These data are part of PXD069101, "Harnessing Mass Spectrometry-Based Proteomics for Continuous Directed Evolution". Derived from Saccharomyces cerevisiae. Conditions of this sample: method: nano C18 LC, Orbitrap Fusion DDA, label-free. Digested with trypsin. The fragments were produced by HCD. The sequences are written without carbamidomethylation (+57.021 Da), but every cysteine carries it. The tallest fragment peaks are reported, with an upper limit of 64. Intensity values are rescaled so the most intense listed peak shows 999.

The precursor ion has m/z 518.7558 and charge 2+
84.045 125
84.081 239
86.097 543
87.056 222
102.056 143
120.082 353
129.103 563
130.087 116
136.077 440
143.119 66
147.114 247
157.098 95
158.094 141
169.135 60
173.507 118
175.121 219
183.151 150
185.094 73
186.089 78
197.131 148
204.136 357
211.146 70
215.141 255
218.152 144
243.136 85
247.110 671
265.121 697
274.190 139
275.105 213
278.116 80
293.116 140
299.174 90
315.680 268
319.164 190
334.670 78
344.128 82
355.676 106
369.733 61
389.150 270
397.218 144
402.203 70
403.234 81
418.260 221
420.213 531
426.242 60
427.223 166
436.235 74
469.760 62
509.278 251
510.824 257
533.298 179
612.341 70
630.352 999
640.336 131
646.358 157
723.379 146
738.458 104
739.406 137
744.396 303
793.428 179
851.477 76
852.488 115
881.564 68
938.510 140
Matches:
#1 EYNPITDGK [0.99]
Modified residues: none | Calculated monoisotopic mass: 1035.4873 Da | Protein match: ATPase GET3 (GET3, Q12154) | Protein positions: 337-345
Assigned peaks: 630.352 y6, 265.121 a2, 129.103 y1-H2O, 86.097 immonium L/I, 420.213 y4, 136.077 immonium Y, 204.136 y2, 744.396 y7, 389.150 b3-H2O, 315.680 y6 2+, 215.141 internal-IT, 147.114 y1, 84.081 immonium K-NH3, 87.056 immonium N, 275.105 b2-H2O, 319.164 y3, 533.298 y5, 427.223 internal-PITD, 183.151 internal-PI-CO, 197.131 internal-IT-H2O, 102.056 a1, 293.116 b2, 84.045 immonium E-H2O, 130.087 y1-NH3, 278.116 internal-YN, 612.341 y6-H2O, 211.146 internal-PI, 402.203 y4-H2O, 426.242 internal-NPIT